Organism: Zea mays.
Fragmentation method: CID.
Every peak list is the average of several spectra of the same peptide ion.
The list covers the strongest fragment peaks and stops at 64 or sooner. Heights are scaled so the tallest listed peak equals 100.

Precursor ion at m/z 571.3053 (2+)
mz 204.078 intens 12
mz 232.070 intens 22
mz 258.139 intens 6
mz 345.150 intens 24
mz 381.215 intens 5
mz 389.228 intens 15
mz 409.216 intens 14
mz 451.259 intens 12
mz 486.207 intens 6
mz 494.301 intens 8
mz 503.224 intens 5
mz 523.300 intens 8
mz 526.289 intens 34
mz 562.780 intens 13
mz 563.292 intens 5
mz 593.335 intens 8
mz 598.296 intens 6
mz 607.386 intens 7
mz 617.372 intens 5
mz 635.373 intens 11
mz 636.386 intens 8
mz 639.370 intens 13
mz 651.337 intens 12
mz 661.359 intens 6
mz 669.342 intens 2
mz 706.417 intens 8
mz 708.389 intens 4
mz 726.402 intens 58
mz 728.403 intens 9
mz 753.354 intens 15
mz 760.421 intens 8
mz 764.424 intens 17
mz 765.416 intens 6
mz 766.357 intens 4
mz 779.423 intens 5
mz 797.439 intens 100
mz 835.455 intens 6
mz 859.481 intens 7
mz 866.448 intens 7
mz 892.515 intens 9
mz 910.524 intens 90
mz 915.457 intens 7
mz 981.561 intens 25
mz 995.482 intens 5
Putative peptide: C(+57.02)ALASIHLEK - 99%
Explained intensity: 75%
Stretches of unproven order: none
Interpreted peaks:
204.078: a2+
232.070: b2+
258.139: y2-H2O+
345.150: b3+
389.228: y3+
409.216: int(ASIH)
451.259: int(SIHL)
503.224: b5+
526.289: y4+
562.780: p-NH3++
598.296: b6-H2O+
639.370: y5+
708.389: y6-H2O+
726.402: y6+
753.354: b7+
779.423: y7-H2O+
797.439: y7+
866.448: b8+
892.515: y8-H2O+
910.524: y8+
981.561: y9+
995.482: b9+